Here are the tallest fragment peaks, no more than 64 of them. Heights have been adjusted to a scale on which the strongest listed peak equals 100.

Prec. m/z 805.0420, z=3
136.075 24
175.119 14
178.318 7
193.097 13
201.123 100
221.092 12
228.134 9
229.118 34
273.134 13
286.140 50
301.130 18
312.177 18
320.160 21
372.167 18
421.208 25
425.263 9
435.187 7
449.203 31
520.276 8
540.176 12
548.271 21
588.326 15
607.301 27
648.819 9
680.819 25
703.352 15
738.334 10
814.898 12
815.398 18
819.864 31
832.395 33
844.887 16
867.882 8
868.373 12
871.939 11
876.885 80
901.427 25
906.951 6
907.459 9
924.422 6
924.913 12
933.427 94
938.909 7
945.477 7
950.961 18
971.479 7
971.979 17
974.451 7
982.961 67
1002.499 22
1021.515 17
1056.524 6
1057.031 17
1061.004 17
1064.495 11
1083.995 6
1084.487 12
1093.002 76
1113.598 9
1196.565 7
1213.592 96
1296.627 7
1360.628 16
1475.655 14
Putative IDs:
  DIGYVINYDM(ox)PNGIEDYIHR [99%]
Modified residues: oxidation on M10; Precursor error: -0.6 ppm; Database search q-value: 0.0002; Residues the ladder does not order: D1-I2, P11-N12
Fragment ions: a2+ at 201.123, y10+ at 1213.592, y15++ at 933.427, y14++ at 876.885, y18++ at 1093.002, y16++ at 982.961, b3+ at 286.140, b2+ at 229.118, y6+ at 832.395, y13++ at 819.864, b4+ at 449.203, y10++ at 607.301, y11++ at 680.819, a4+ at 421.208, y15-CH4SO++ at 901.427, Imm-Y at 136.075, y8+ at 1002.499, internal GYV at 320.160, b5+ at 548.271, y2+ at 312.177, y16-CH4SO++ at 950.961, y18-CH4SO++ at 1061.004, y11+ at 1360.628, y14-CH4SO++ at 844.887, y5+ at 703.352, y4+ at 588.326, y12+ at 1475.655, y1+ at 175.119, internal GY-CO at 193.097, y18-NH3++ at 1084.487, internal GY at 221.092, internal NYDM(ox) at 540.176, y14-NH3++ at 868.373, y15-NH3++ at 924.913, y17++ at 1064.495, y12++ at 738.334, y11-CH4SO++ at 648.819, y3+ at 425.263, internal IN at 228.134, a5+ at 520.276, y14-H2O++ at 867.882, y16-NH3++ at 974.451, y10-NH3+ at 1196.565, y11-CH4SO+ at 1296.627, y7+ at 945.477, y15-H2O++ at 924.422, y18-H2O++ at 1083.995

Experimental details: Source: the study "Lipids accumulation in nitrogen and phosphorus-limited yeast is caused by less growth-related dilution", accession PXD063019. The study covers Yarrowia lipolytica and Rhodotorula toruloides. Recorded for this sample: strain: IFO0880; material: cells; method: label-free data-dependent acquisition, Orbitrap Fusion Lumos. The peptides result from digestion with trypsin. Fragmentation was done with HCD.